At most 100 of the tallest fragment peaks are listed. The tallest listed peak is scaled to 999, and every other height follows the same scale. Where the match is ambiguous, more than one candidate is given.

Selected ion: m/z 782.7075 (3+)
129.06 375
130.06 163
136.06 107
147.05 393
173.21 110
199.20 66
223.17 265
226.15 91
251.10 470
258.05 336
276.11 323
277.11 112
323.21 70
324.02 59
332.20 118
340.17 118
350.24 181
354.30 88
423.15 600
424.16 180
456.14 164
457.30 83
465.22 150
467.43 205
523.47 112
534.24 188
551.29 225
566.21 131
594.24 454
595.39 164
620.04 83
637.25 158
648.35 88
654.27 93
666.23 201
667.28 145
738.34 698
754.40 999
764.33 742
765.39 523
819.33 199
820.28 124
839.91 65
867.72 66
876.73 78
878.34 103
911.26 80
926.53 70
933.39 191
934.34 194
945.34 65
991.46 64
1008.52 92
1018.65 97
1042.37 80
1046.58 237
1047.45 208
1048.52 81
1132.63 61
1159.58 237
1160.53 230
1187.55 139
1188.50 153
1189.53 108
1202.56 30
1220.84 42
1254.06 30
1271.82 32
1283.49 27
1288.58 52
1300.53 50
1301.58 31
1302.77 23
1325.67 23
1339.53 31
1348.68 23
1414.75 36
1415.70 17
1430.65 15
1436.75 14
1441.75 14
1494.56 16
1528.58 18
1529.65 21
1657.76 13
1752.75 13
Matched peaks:
- 147.05: y1
- 276.11: y2
- 423.15: y3
- 551.29: y4
- 666.23: y5
- 1187.55: y9
- 1300.53: y10
- 764.33: y12^2
- 1752.75: y14
- 876.73: y14^2
- 251.10: b2
- 350.24: b3
- 465.22: b4
- 819.33: b7
- 933.39: b8
- 467.43: b8^2
- 1046.58: b9
- 1159.58: b10
- 1415.70: b12
- 1529.65: b13
- 129.06: y1-H2O
- 258.05: y2-H2O
- 534.24: y4-NH3
- 648.35: y5-H2O
- 1042.37: y8-NH3
- 1283.49: y10-NH3
- 332.20: b3-H2O
- 223.17: a2
- 566.21: a5
- 594.24: b5 or y9^2
- 424.16: y3 M+1
- 820.28: b7 M+1
- 1301.58: y10 M+1
Candidates, best first: {"HLVDEPQNLIKQNC[+47.9847]DQFEK": 0.90}
Modified residues: trioxidation on C14 | Formula: C99H156N28O36S | Theoretical neutral mass: 2345.0958 Da | Matched intensity: 53% | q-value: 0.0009 | Protein: Albumin (ALB, P02769) | Organism: Bos taurus | Stretches of unproven order: H1-L2, P6-Q7, K11-Q12

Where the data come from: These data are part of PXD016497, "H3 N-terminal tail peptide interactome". Derived from Xenopus laevis. Recorded for this sample: material: egg extract; extract: biotinylated H3.3 N-terminal tail peptide pull-down, streptavidin beads. Digested with trypsin. For these measurements the instrument was Orbitrap Fusion and fragmentation was done by HCD. Fragment masses are of low resolution, good to about 0.5 m/z.